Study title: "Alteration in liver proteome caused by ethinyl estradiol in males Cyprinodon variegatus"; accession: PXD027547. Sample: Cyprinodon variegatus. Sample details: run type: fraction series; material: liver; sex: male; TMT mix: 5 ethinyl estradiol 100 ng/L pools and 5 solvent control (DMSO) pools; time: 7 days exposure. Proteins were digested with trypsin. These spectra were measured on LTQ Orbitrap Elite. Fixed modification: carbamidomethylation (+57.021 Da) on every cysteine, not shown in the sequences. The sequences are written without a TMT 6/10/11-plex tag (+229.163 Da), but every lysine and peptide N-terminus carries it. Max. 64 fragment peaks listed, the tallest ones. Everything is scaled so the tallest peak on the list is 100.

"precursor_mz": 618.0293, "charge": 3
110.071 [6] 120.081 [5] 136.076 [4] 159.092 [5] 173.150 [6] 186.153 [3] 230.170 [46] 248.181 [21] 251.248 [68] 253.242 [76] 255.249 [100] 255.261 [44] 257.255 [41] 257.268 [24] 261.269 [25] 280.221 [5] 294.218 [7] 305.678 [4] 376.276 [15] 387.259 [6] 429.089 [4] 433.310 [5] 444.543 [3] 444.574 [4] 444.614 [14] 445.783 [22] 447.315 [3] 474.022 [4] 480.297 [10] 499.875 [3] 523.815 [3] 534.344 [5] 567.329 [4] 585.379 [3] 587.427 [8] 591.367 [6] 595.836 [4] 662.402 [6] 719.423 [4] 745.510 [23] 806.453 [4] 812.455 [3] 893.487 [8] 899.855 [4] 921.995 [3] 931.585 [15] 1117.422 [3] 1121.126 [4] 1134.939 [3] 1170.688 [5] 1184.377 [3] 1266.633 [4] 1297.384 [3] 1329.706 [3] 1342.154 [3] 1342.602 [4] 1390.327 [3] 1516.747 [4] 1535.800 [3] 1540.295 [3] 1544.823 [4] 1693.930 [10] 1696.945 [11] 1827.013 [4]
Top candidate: KWWSSGAGSAK, probability 99%
Modifications: only the fixed ones; Molecular formula: C77[13C]12H137N18[15N]3O21; Backbone bonds with an ion: 10 of 10; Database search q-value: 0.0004
Peak annotations: imm. W (159.09), cleaved tag (230.17), b1^2 (294.22), y1 (376.28), b2^2 (387.26), y2 (447.32), b3^2 (480.30), b4^2 (523.82), y3 (534.34), b5^2 (567.33), b1 (587.43), y4 (591.37), b6^2 (595.84), y5 (662.40), y6 (719.42), a2 (745.51), y7 (806.45), y8 (893.49), a3 (931.59)